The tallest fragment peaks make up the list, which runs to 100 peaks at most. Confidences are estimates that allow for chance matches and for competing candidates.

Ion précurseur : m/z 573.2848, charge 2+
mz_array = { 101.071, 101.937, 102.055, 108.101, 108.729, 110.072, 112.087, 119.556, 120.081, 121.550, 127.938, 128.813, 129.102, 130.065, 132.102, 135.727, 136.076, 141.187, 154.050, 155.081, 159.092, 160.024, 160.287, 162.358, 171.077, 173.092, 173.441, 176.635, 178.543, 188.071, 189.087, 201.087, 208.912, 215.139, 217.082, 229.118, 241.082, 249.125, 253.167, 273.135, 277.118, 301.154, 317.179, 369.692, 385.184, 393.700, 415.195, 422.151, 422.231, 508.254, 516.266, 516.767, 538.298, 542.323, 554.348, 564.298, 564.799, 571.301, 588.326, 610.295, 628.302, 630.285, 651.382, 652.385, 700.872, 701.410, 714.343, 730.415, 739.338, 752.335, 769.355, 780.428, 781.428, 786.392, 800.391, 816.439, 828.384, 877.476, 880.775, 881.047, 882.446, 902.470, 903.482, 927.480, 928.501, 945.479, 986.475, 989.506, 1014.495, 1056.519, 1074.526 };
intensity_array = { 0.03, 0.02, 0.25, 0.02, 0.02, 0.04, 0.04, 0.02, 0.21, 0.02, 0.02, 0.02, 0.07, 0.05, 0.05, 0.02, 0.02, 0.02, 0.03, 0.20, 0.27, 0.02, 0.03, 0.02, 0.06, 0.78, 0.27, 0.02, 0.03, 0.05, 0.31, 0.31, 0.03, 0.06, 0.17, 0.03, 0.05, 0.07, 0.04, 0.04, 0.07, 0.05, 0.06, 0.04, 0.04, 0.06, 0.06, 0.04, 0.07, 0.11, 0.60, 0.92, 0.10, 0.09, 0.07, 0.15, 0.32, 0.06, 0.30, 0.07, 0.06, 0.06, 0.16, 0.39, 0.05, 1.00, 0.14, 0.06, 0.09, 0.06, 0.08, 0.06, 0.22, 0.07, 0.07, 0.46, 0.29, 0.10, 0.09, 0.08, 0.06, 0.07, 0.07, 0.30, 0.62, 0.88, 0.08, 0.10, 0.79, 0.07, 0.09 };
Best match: AEEDLRNWI
How sure: almost certain, 99%
Theoretical neutral mass: 1144.5513 Da
Explained intensity: 37%
Cleavages seen: 8 of 8
Peak annotations: E immonium (102.055) | R-NH3 immonium (112.087) | y1 (132.102) | W immonium (159.092) | a2 (173.092) | b2 (201.087) | y3-NH3 (415.195) | y4-NH3 (571.301) | y4 (588.326) | y5 (701.410) | b6 (714.343) | a7 (800.391) | y6 (816.439) | b7 (828.384) | y7 (945.479) | y8-H2O (1056.519) | y8 (1074.526)

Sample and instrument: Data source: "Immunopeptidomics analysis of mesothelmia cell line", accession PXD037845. The sample is from Homo sapiens. Keep in mind that nobody digested this sample with a protease before measuring it. Spectrometer: Orbitrap Fusion.